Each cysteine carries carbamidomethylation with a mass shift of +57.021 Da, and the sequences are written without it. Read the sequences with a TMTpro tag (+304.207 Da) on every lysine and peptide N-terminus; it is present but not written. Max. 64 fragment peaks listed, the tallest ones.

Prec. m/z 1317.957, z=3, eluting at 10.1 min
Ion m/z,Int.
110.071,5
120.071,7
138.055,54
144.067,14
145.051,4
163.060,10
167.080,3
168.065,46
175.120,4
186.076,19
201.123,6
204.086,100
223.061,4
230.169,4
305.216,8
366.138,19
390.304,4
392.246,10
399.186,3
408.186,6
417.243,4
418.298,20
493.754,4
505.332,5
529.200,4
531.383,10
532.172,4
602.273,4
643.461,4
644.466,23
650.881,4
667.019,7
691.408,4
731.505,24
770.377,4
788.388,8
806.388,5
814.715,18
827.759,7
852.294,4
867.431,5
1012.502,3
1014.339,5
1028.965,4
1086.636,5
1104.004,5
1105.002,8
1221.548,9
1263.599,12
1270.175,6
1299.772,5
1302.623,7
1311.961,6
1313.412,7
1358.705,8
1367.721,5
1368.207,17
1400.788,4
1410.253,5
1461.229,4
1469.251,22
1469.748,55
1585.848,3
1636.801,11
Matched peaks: y1 +R (175.120) | y3 +LE (417.243) | y6 +ENQ (788.388) | y10 (1221.548) | b1 +I (418.298) | b2 +I (531.383) | b3 +I (644.466) | b4 +S (731.505) | b7 +PEE (1086.636) | b9 +NV (1299.772) | b10 +T (1400.788) | y6-H2O (770.377) | y10-H2O++ (602.273) | a1 (390.304) | HexNAc fragment (138.055) | HexNAc fragment (144.067) | HexNAc-2H2O (168.065) | HexNAc-H2O (186.076) | HexNAc (204.086) | HexHexNAc (366.138) | Y0++ (1367.721) | Y1++ (1469.251) | int(IS) (201.123) | whole tag (305.216) | Y1++ isotope (1469.748)
Matches: {"IIISPEEN(HexNAc2Hex5)VTLTCTAENQLER via the M+1 peak": "fairly confident, 90%"}
Mods: an N-glycan of composition HexNAc2Hex5 on N8
Matched intensity: 66%
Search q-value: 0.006
Protein match: CD166 antigen (ALCAM, Q13740)
Position in protein: 473-493
Order not shown by the fragments: P5-E7, N8-V9, T12-A15, E16-Q18, L19-E20

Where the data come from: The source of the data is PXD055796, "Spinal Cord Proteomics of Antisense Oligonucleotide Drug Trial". The sample was prepared from Homo sapiens. Experimental condition: run type: fraction series; material: spinal cord tissue; extract: high-pH reversed-phase peptide fraction; fraction: 62. Protease: trypsin. Spectra from Orbitrap Astral, fragmentation method HCD.